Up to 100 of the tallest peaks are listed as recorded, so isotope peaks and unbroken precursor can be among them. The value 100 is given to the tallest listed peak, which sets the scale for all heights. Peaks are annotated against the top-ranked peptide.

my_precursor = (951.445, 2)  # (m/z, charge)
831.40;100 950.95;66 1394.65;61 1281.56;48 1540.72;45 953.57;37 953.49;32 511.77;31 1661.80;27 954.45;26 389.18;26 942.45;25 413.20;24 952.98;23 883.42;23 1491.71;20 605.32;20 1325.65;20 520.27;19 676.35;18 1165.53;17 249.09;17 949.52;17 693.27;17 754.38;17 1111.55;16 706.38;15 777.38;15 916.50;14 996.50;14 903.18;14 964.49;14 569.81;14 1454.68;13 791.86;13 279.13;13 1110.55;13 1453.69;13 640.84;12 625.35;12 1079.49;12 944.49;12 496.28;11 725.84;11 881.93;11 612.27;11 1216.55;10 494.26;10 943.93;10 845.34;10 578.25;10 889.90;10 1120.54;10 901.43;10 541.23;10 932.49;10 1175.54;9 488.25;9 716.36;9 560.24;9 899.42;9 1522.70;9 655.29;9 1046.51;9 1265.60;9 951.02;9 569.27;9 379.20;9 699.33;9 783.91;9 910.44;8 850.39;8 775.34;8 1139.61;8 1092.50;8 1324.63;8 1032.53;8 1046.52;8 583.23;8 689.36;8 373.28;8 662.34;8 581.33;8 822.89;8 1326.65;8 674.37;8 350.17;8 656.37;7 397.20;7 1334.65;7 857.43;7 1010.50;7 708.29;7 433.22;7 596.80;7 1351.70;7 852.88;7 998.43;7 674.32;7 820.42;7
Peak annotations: 379.20 y3; 754.38 y6; 883.42 y7; 996.50 y8; 1110.55 y9; 1324.63 y11; 1453.69 y12; 1540.72 y13; 249.09 b2; 578.25 b5; 693.27 b6; 596.80 y10-17^2; 1522.70 y13-18; 560.24 b5-18; 942.45 parent-18^2; 1111.55 y9 iso1; 1454.68 y12 iso1
Interpretation: M(ox)TLSEDVNLEEFVMTK 99%
PTMs: oxidation on M1
Calculated monoisotopic mass: 1900.8798 Da
Share of listed intensity explained: 18%
Bonds covered: 10 of 15
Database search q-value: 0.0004
Precursor neutral mass: 1900.875 Da
Order taken from the database: M1-T2, E11-V13, M14-K16

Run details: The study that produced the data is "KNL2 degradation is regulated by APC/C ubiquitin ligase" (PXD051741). The sample was sourced from Arabidopsis thaliana. Sample conditions: extract: IgG bead affinity purification, in-gel tryptic digest. Digested with trypsin. The measurements were made on maXis.